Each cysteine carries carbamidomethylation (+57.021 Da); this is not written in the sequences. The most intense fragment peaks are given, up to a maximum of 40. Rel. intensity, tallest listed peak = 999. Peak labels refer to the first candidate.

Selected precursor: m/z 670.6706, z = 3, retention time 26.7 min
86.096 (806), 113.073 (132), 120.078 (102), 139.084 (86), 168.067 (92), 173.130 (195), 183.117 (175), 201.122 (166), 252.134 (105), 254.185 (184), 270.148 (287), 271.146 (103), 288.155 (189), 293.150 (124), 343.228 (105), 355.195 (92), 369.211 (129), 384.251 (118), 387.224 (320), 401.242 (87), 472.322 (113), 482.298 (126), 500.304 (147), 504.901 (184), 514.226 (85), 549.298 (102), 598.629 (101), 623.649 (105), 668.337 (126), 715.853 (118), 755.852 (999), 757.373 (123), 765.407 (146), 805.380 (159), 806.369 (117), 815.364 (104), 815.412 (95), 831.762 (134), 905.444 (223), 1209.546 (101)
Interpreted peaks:
- 668.337: y5
- 815.412: y6 +F
- 1209.546: y9 +PCH
- 755.852: y12 2+ +PGF
- 805.380: y13 2+ +V
- 905.444: y15 2+ +SL
- 201.122: b2 +IS
- 288.155: b3 +S
- 401.242: b4 +L
- 500.304: b5 +V
- 293.150: y2-NH3
- 270.148: b3-H2O
- 482.298: b5-H2O
- 173.130: a2
- 387.224: int SSLV
- 86.096: imm L/I
- 120.078: imm F
Candidate: ISSLVPGFPCHFPFNYK (high, 90%)
Modifications: only the fixed ones; Calculated mass: 2008.9869 Da; Precursor error: +1.5 ppm; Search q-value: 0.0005

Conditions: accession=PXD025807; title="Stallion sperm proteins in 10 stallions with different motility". Species sampled: Equus caballus. Conditions of this sample: material: spermatozoa; method: reversed-phase UHPLC, positive ESI, Q-TOF, auto MS/MS, label-free. The digestion used trypsin. Ions fragmented via CID.